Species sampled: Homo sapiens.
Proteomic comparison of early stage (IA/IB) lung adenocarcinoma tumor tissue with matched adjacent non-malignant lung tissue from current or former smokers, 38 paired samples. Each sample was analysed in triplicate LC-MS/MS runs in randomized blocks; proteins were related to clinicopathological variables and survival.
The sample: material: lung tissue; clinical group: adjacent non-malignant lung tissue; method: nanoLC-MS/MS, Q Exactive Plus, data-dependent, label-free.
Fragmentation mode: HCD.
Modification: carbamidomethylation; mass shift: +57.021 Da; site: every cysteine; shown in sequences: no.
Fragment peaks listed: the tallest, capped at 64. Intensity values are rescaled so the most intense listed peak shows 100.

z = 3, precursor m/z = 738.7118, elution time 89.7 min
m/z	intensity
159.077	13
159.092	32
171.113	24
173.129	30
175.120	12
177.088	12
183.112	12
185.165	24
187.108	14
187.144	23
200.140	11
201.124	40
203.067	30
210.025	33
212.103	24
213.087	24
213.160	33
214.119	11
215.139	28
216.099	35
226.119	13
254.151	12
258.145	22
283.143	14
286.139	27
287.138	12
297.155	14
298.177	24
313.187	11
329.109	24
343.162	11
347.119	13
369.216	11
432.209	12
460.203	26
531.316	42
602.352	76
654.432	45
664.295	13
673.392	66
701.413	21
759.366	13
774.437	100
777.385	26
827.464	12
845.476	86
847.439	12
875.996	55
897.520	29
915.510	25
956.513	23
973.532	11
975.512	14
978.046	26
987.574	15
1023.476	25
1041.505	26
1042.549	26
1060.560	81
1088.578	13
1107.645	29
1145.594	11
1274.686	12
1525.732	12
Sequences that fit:
* SDSGLFGIYTISQATAAGDVIK (very strong, 99%)
Calculated mass: 2213.1216 Da
Precursor error: -3.6 ppm
Cleavages seen: 14 of 21
Protein match: Cytochrome b-c1 complex subunit 2, mitochondrial (UQCRC2, P22695)
Protein's organism: Homo sapiens
Residues whose order the peaks leave open: S1-D2, S3-G4, F6-G7, G18-K22
Assigned peaks:
159.077	13	unassigned
159.092	32	unassigned
171.113	24	int GL
173.129	30	int IS-CO
175.120	12	unassigned
177.088	12	unassigned
183.112	12	int IS-H2O
185.165	24	int VI-CO
187.108	14	unassigned
187.144	23	int TI-CO
200.140	11	unassigned
201.124	40	int IS
203.067	30	b2
210.025	33	unassigned
212.103	24	unassigned
213.087	24	unassigned
213.160	33	int VI
214.119	11	unassigned
215.139	28	int TI
216.099	35	int SQ
226.119	13	unassigned
254.151	12	unassigned
258.145	22	int SGL
283.143	14	unassigned
286.139	27	unassigned
287.138	12	int SQA
297.155	14	unassigned
298.177	24	unassigned
313.187	11	unassigned
329.109	24	b4-H2O
343.162	11	int AGDV
347.119	13	b4
369.216	11	unassigned
432.209	12	a5
460.203	26	b5
531.316	42	y5
602.352	76	y6
654.432	45	unassigned
664.295	13	b7
673.392	66	y7
701.413	21	unassigned
759.366	13	b8-H2O
774.437	100	y8
777.385	26	b8
827.464	12	y9-H2O
845.476	86	y9
847.439	12	unassigned
875.996	55	unassigned
897.520	29	unassigned
915.510	25	unassigned
956.513	23	y10-NH3
973.532	11	y10
975.512	14	unassigned
978.046	26	unassigned
987.574	15	unassigned
1023.476	25	b10-H2O
1041.505	26	b10
1042.549	26	y11-H2O
1060.560	81	y11
1088.578	13	unassigned
1107.645	29	unassigned
1145.594	11	unassigned
1274.686	12	y13
1525.732	12	unassigned